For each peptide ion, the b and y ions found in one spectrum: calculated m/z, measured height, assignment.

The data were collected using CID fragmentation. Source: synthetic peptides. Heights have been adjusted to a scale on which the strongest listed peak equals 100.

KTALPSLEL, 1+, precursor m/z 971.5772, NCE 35
> moz = 558.31; I = 100; label = y5
> moz = 840.48; I = 76; label = b8
> moz = 711.44; I = 48; label = b7
> moz = 671.40; I = 21; label = y6
> moz = 414.27; I = 13; label = b4
> moz = 598.36; I = 6; label = b6
> moz = 843.48; I = 5; label = y8
> moz = 511.32; I = 3; label = b5
> moz = 742.43; I = 2; label = y7
> moz = 374.23; I = 2; label = y3
> moz = 461.26; I = 1; label = y4
> moz = 301.19; I = 1; label = b3

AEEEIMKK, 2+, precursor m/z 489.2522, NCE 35
> moz = 777.42; I = 100; label = y6
> moz = 453.73; I = 46; label = y7 2+
> moz = 389.21; I = 43; label = y6 2+
> moz = 648.37; I = 40; label = y5
> moz = 201.09; I = 38; label = b2
> moz = 406.25; I = 30; label = y3
> moz = 459.17; I = 26; label = b4
> moz = 519.33; I = 23; label = y4
> moz = 703.30; I = 19; label = b6
> moz = 572.26; I = 14; label = b5
> moz = 275.21; I = 12; label = y2
> moz = 416.20; I = 10; label = b7 2+
> moz = 330.13; I = 10; label = b3
> moz = 147.11; I = 7; label = y1
> moz = 831.39; I = 7; label = b7
> moz = 260.17; I = 6; label = y4 2+
> moz = 906.46; I = 4; label = y7
> moz = 324.69; I = 3; label = y5 2+

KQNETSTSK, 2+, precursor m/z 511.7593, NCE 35
> moz = 894.42; I = 100; label = y8
> moz = 500.25; I = 99; label = b4
> moz = 422.22; I = 66; label = y4
> moz = 789.37; I = 45; label = b7
> moz = 766.36; I = 42; label = y7
> moz = 876.41; I = 34; label = b8
> moz = 234.14; I = 28; label = y2
> moz = 257.16; I = 28; label = b2
> moz = 523.27; I = 10; label = y5
> moz = 335.19; I = 7; label = y3
> moz = 301.15; I = 6; label = b5 2+
> moz = 395.19; I = 6; label = b7 2+
> moz = 262.14; I = 4; label = y5 2+
> moz = 147.11; I = 3; label = y1

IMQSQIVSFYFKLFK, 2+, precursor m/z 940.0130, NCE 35
> moz = 1178.66; I = 100; label = y9
> moz = 1079.59; I = 88; label = y8
> moz = 1291.74; I = 51; label = y10
> moz = 817.95; I = 35; label = y13 2+
> moz = 845.49; I = 27; label = y6
> moz = 992.56; I = 24; label = y7
> moz = 1506.84; I = 22; label = y12
> moz = 883.47; I = 21; label = y14 2+
> moz = 588.28; I = 18; label = b5
> moz = 1419.80; I = 16; label = y11
> moz = 682.43; I = 15; label = y5
> moz = 701.37; I = 15; label = b6
> moz = 800.43; I = 14; label = b7
> moz = 753.92; I = 14; label = y12 2+
> moz = 1585.84; I = 12; label = b13
> moz = 407.27; I = 12; label = y3
> moz = 535.36; I = 9; label = y4
> moz = 646.38; I = 8; label = y10 2+
> moz = 1732.91; I = 8; label = b14
> moz = 866.96; I = 7; label = b14 2+
> moz = 1634.89; I = 7; label = y13
> moz = 373.19; I = 6; label = b3
> moz = 460.22; I = 6; label = b4
> moz = 1197.60; I = 6; label = b10
> moz = 1344.67; I = 6; label = b11
> moz = 294.18; I = 5; label = y2
> moz = 887.47; I = 5; label = b8
> moz = 793.43; I = 4; label = b13 2+
> moz = 1472.76; I = 4; label = b12
> moz = 1034.53; I = 3; label = b9
> moz = 710.41; I = 3; label = y11 2+
> moz = 540.30; I = 2; label = y8 2+
> moz = 736.88; I = 2; label = b12 2+

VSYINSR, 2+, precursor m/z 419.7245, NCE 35
> moz = 652.34; I = 100; label = y5
> moz = 489.28; I = 33; label = y4
> moz = 187.11; I = 32; label = b2
> moz = 376.19; I = 28; label = y3
> moz = 326.67; I = 26; label = y5 2+
> moz = 739.37; I = 23; label = y6
> moz = 463.26; I = 8; label = b4
> moz = 350.17; I = 6; label = b3
> moz = 370.19; I = 3; label = y6 2+
> moz = 262.15; I = 3; label = y2
> moz = 175.12; I = 2; label = y1
> moz = 577.30; I = 1; label = b5
> moz = 664.33; I = 1; label = b6
> moz = 245.14; I = 1; label = y4 2+

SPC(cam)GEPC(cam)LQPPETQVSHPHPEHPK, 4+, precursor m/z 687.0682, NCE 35
> moz = 572.95; I = 100; label = y15 3+
> moz = 858.93; I = 99; label = y15 2+
> moz = 1029.41; I = 22; label = b9
> moz = 788.27; I = 14; label = b7
> moz = 810.40; I = 13; label = y14 2+
> moz = 531.19; I = 11; label = b5
> moz = 739.03; I = 8; label = y19 3+
> moz = 697.35; I = 5; label = y12 2+
> moz = 901.35; I = 5; label = b8
> moz = 922.96; I = 4; label = y16 2+
> moz = 653.33; I = 3; label = y17 3+
> moz = 615.64; I = 2; label = y16 3+
> moz = 540.60; I = 2; label = y14 3+
> moz = 646.83; I = 2; label = y11 2+
> moz = 345.12; I = 2; label = b3
> moz = 582.80; I = 1; label = y10 2+
> moz = 834.70; I = 1; label = b22 3+
> moz = 628.24; I = 1; label = b6
> moz = 607.32; I = 1; label = y5
> moz = 402.14; I = 1; label = b4
> moz = 744.38; I = 1; label = y6
> moz = 979.50; I = 1; label = y17 2+
> moz = 841.43; I = 1; label = y7
> moz = 244.17; I = 1; label = y2
> moz = 886.74; I = 1; label = y23 3+
> moz = 381.22; I = 1; label = y3
> moz = 533.26; I = 1; label = y9 2+
> moz = 761.87; I = 1; label = y13 2+
> moz = 854.39; I = 1; label = y22 3+
> moz = 431.55; I = 1; label = y11 3+
> moz = 867.05; I = 1; label = b23 3+
> moz = 489.75; I = 1; label = y8 2+
> moz = 510.27; I = 1; label = y4
> moz = 304.16; I = 1; label = y5 2+
> moz = 952.92; I = 1; label = b17 2+
> moz = 465.24; I = 1; label = y12 3+
> moz = 801.05; I = 1; label = y21 3+
> moz = 508.25; I = 1; label = y13 3+
> moz = 713.65; I = 1; label = b19 3+
> moz = 706.68; I = 1; label = y18 3+
> moz = 1001.44; I = 1; label = b18 2+
> moz = 1108.04; I = 1; label = y19 2+
> moz = 1059.51; I = 1; label = y18 2+
> moz = 1164.59; I = 1; label = y10
> moz = 1126.47; I = 1; label = b10
> moz = 1183.02; I = 1; label = b21 2+
> moz = 978.49; I = 1; label = y8
> moz = 281.15; I = 1; label = y7 3+
> moz = 203.11; I = 1; label = y5 3+
> moz = 1393.70; I = 1; label = y12
> moz = 1352.56; I = 1; label = b12
> moz = 1172.56; I = 1; label = y20 2+

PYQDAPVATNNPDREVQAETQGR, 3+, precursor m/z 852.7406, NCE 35
> moz = 991.49; I = 100; label = y18 2+
> moz = 575.25; I = 10; label = b5
> moz = 893.43; I = 8; label = y16 2+
> moz = 504.21; I = 6; label = b4
> moz = 389.18; I = 6; label = b3
> moz = 789.38; I = 5; label = y7
> moz = 587.30; I = 4; label = y10 2+
> moz = 942.96; I = 3; label = y17 2+
> moz = 943.45; I = 3; label = b9
> moz = 771.37; I = 3; label = b7
> moz = 807.38; I = 3; label = y14 2+
> moz = 693.34; I = 3; label = y12 2+
> moz = 983.97; I = 2; label = b18 2+
> moz = 661.33; I = 2; label = y6
> moz = 261.12; I = 2; label = b2
> moz = 461.25; I = 2; label = y4
> moz = 750.36; I = 2; label = y13 2+
> moz = 1173.60; I = 2; label = y10
> moz = 590.29; I = 1; label = y5
> moz = 842.40; I = 1; label = b8
> moz = 888.45; I = 1; label = y8
> moz = 884.42; I = 1; label = b16 2+
> moz = 948.45; I = 1; label = b17 2+
> moz = 672.30; I = 1; label = b6
> moz = 395.20; I = 1; label = y7 2+
> moz = 1017.50; I = 1; label = y9
> moz = 857.91; I = 1; label = y15 2+
> moz = 1383.62; I = 1; label = b13
> moz = 770.36; I = 1; label = b14 2+
> moz = 644.82; I = 1; label = y11 2+
> moz = 1171.54; I = 1; label = b11
> moz = 1057.49; I = 1; label = b10
> moz = 1385.68; I = 1; label = y12
> moz = 509.25; I = 1; label = y9 2+
> moz = 360.20; I = 1; label = y3
> moz = 331.17; I = 1; label = y6 2+
> moz = 1191.55; I = 1; label = b22 2+
> moz = 1268.59; I = 1; label = b12
> moz = 1767.83; I = 1; label = b16
> moz = 1613.76; I = 1; label = y14
> moz = 1288.62; I = 1; label = y11

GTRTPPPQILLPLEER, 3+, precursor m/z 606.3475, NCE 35
> moz = 643.34; I = 100; label = y5
> moz = 587.85; I = 81; label = b11 2+
> moz = 531.31; I = 48; label = b10 2+
> moz = 756.43; I = 29; label = y6
> moz = 474.77; I = 28; label = b9 2+
> moz = 757.44; I = 13; label = b14 2+
> moz = 869.51; I = 12; label = y7
> moz = 418.22; I = 11; label = b8 2+
> moz = 322.17; I = 7; label = y5 2+
> moz = 835.44; I = 4; label = b8
> moz = 982.59; I = 4; label = y8
> moz = 491.80; I = 4; label = y8 2+
> moz = 948.53; I = 3; label = b9
> moz = 378.72; I = 3; label = y6 2+
> moz = 546.29; I = 3; label = y4
> moz = 701.41; I = 2; label = y12 2+
> moz = 435.26; I = 2; label = y7 2+
> moz = 433.20; I = 2; label = y3
> moz = 1174.69; I = 2; label = b11
> moz = 636.38; I = 2; label = b12 2+
> moz = 1061.61; I = 1; label = b10
> moz = 707.38; I = 1; label = b7
> moz = 354.20; I = 1; label = b7 2+
> moz = 416.23; I = 1; label = b4
> moz = 513.28; I = 1; label = b5
> moz = 821.96; I = 1; label = b15 2+
> moz = 751.93; I = 1; label = y13 2+
> moz = 880.51; I = 1; label = y15 2+
> moz = 305.67; I = 1; label = b6 2+
> moz = 652.88; I = 1; label = y11 2+
> moz = 304.16; I = 1; label = y2
> moz = 217.11; I = 1; label = y3 2+
> moz = 175.12; I = 1; label = y1
> moz = 1110.65; I = 1; label = y9
> moz = 257.14; I = 1; label = b5 2+
> moz = 273.65; I = 1; label = y4 2+
> moz = 315.18; I = 1; label = b3
> moz = 1207.70; I = 1; label = y10

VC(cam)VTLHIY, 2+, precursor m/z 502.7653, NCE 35
> moz = 745.42; I = 100; label = y6
> moz = 646.36; I = 50; label = y5
> moz = 260.11; I = 37; label = b2
> moz = 453.23; I = 21; label = y7 2+
> moz = 359.17; I = 12; label = b3
> moz = 823.45; I = 11; label = b7
> moz = 432.22; I = 11; label = y3
> moz = 905.45; I = 10; label = y7
> moz = 545.31; I = 9; label = y4
> moz = 710.37; I = 8; label = b6
> moz = 412.23; I = 6; label = b7 2+
> moz = 182.08; I = 4; label = y1
> moz = 295.17; I = 3; label = y2
> moz = 573.31; I = 3; label = b5
> moz = 460.22; I = 2; label = b4
> moz = 355.69; I = 2; label = b6 2+
> moz = 373.22; I = 1; label = y6 2+
> moz = 323.68; I = 1; label = y5 2+
> moz = 273.16; I = 1; label = y4 2+

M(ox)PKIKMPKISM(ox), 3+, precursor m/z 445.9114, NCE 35
> moz = 591.32; I = 100; label = y5
> moz = 373.19; I = 68; label = b3
> moz = 373.21; I = 68; label = b6 2+
> moz = 296.16; I = 31; label = y5 2+
> moz = 361.68; I = 30; label = y6 2+
> moz = 614.37; I = 21; label = b5
> moz = 585.84; I = 19; label = b10 2+
> moz = 594.85; I = 18; label = y10 2+
> moz = 546.32; I = 13; label = y9 2+
> moz = 166.05; I = 13; label = y1
> moz = 486.27; I = 12; label = b4
> moz = 482.27; I = 11; label = y8 2+
> moz = 722.36; I = 9; label = y6
> moz = 542.32; I = 8; label = b9 2+
> moz = 253.09; I = 8; label = y2
> moz = 745.41; I = 7; label = b6
> moz = 307.69; I = 6; label = b5 2+
> moz = 494.26; I = 4; label = y4
> moz = 366.17; I = 4; label = y3
> moz = 245.10; I = 4; label = b2
> moz = 421.73; I = 2; label = b7 2+
> moz = 187.10; I = 1; label = b3 2+
> moz = 850.45; I = 1; label = y7
> moz = 963.54; I = 1; label = y8
> moz = 970.56; I = 1; label = b8

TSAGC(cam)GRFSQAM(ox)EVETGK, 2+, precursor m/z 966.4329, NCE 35
> moz = 1498.64; I = 100; label = b14
> moz = 1627.68; I = 100; label = b15
> moz = 305.18; I = 75; label = y3
> moz = 1399.57; I = 70; label = b13
> moz = 1052.46; I = 69; label = b10
> moz = 1123.49; I = 64; label = b11
> moz = 434.22; I = 58; label = y4
> moz = 533.29; I = 54; label = y5
> moz = 1270.53; I = 46; label = b12
> moz = 837.37; I = 45; label = b8
> moz = 809.37; I = 39; label = y7
> moz = 690.30; I = 37; label = b7
> moz = 880.41; I = 37; label = y8
> moz = 662.34; I = 36; label = y6
> moz = 924.40; I = 29; label = b9
> moz = 872.39; I = 29; label = y16 2+
> moz = 814.35; I = 27; label = b15 2+
> moz = 700.29; I = 25; label = b13 2+
> moz = 1242.57; I = 20; label = y11
> moz = 864.87; I = 19; label = b16 2+
> moz = 893.38; I = 18; label = b17 2+
> moz = 1095.50; I = 18; label = y10
> moz = 749.82; I = 17; label = b14 2+
> moz = 836.87; I = 17; label = y15 2+
> moz = 728.35; I = 13; label = y13 2+
> moz = 534.20; I = 12; label = b6
> moz = 915.91; I = 9; label = y17 2+
> moz = 1008.47; I = 9; label = y9
> moz = 1455.69; I = 8; label = y13
> moz = 1398.67; I = 7; label = y12
> moz = 477.18; I = 5; label = b5
> moz = 699.84; I = 5; label = y12 2+
> moz = 562.25; I = 4; label = b11 2+
> moz = 317.15; I = 3; label = b4
> moz = 1785.75; I = 2; label = b17
> moz = 1743.78; I = 1; label = y16
> moz = 1672.74; I = 1; label = y15
> moz = 548.25; I = 1; label = y10 2+
> moz = 526.73; I = 1; label = b10 2+
> moz = 504.74; I = 1; label = y9 2+

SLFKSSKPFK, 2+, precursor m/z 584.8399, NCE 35
> moz = 484.78; I = 100; label = y8 2+
> moz = 693.39; I = 91; label = y6
> moz = 563.32; I = 44; label = b5
> moz = 391.23; I = 43; label = y3
> moz = 476.29; I = 43; label = b4
> moz = 821.49; I = 38; label = y7
> moz = 778.45; I = 31; label = b7
> moz = 968.56; I = 25; label = y8
> moz = 1022.57; I = 25; label = b9
> moz = 541.32; I = 16; label = y9 2+
> moz = 606.36; I = 13; label = y5
> moz = 348.19; I = 12; label = b3
> moz = 411.25; I = 11; label = y7 2+
> moz = 519.33; I = 11; label = y4
> moz = 201.12; I = 11; label = b2
> moz = 511.79; I = 8; label = b9 2+
> moz = 650.35; I = 8; label = b6
> moz = 294.18; I = 5; label = y2
> moz = 438.25; I = 4; label = b8 2+
> moz = 875.50; I = 4; label = b8
> moz = 347.20; I = 2; label = y6 2+
> moz = 282.16; I = 1; label = b5 2+

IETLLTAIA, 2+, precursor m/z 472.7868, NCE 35
> moz = 671.40; I = 100; label = b6
> moz = 570.35; I = 80; label = b5
> moz = 375.22; I = 51; label = y4
> moz = 274.18; I = 46; label = y3
> moz = 742.43; I = 44; label = b7
> moz = 855.52; I = 20; label = b8
> moz = 457.27; I = 17; label = b4
> moz = 203.14; I = 11; label = y2
> moz = 488.31; I = 8; label = y5
> moz = 243.13; I = 3; label = b2
> moz = 344.18; I = 3; label = b3
> moz = 702.44; I = 3; label = y7
> moz = 601.39; I = 1; label = y6

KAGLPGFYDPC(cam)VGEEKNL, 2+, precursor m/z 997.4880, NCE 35
> moz = 949.48; I = 100; label = b9
> moz = 1045.50; I = 97; label = y9
> moz = 1046.53; I = 49; label = b10
> moz = 1624.73; I = 16; label = y14
> moz = 1305.63; I = 11; label = b12
> moz = 931.94; I = 11; label = b17 2+
> moz = 812.87; I = 8; label = y14 2+
> moz = 370.24; I = 7; label = b4
> moz = 689.35; I = 7; label = y6
> moz = 933.44; I = 6; label = y17 2+
> moz = 834.45; I = 6; label = b8
> moz = 1491.69; I = 6; label = b14
> moz = 671.39; I = 5; label = b7
> moz = 1620.74; I = 5; label = b15
> moz = 1160.53; I = 4; label = y10
> moz = 1323.59; I = 3; label = y11
> moz = 897.92; I = 2; label = y16 2+
> moz = 874.92; I = 2; label = b16 2+
> moz = 503.28; I = 2; label = y4
> moz = 788.41; I = 2; label = y7
> moz = 1206.56; I = 2; label = b11
> moz = 374.24; I = 2; label = y3
> moz = 1362.65; I = 2; label = b13
> moz = 948.45; I = 2; label = y8
> moz = 810.87; I = 1; label = b15 2+
> moz = 869.41; I = 1; label = y15 2+
> moz = 1470.66; I = 1; label = y12
> moz = 1527.68; I = 1; label = y13
> moz = 1794.84; I = 1; label = y16
> moz = 653.32; I = 1; label = b12 2+
> moz = 467.30; I = 1; label = b5
> moz = 632.33; I = 1; label = y5
> moz = 524.32; I = 1; label = b6
> moz = 1748.83; I = 1; label = b16
> moz = 746.35; I = 1; label = b14 2+
> moz = 1865.87; I = 1; label = y17
> moz = 1737.82; I = 1; label = y15
> moz = 681.83; I = 1; label = b13 2+
> moz = 523.25; I = 1; label = y9 2+